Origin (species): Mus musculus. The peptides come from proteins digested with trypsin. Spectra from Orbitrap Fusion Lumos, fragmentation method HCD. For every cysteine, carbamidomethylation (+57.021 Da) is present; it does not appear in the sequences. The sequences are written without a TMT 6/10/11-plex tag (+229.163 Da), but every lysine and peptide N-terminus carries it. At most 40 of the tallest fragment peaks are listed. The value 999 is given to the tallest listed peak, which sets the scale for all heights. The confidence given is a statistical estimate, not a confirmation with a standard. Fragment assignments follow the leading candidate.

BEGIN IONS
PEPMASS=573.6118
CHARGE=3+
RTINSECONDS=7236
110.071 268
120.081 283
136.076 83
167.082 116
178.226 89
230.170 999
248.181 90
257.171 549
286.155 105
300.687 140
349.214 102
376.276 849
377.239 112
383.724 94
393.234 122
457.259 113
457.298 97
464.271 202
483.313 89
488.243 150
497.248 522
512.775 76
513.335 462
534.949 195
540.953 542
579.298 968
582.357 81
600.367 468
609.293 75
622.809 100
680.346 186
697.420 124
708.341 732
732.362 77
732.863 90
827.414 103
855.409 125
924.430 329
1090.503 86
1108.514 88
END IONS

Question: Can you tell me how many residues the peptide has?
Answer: The peptide has 10 residues.

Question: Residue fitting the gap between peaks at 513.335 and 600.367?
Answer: The step is 87.032; serine (S) has residue mass 87.032 and matches it.

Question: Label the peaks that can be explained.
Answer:
mz,ion
110.071,H immonium
120.081,F immonium
230.170,intact tag
257.171,y2^2
300.687,y3^2
349.214,y4^2
376.276,y1
377.239,b1
383.724,y5-H3PO4^2
457.259,y6-H3PO4^2
464.271,b2
513.335,y2
540.953,prec-H3PO4^3
579.298,b3
582.357,y3-H2O
600.367,y3
622.809,y9-H3PO4^2
680.346,a4
697.420,y4
708.341,b4
827.414,a5
855.409,b5
924.430,b6-H3PO4
1108.514,b8-H3PO4

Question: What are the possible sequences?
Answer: FSDEFS[Phospho]PSHK
How sure: very high, 99%
Other contenders: none close

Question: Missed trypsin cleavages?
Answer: No, none.

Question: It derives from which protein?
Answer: ATP-dependent RNA helicase DDX50 (Ddx50, Q99MJ9), residues 80 to 89.

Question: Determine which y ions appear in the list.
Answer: y1, y2, y3 and y4.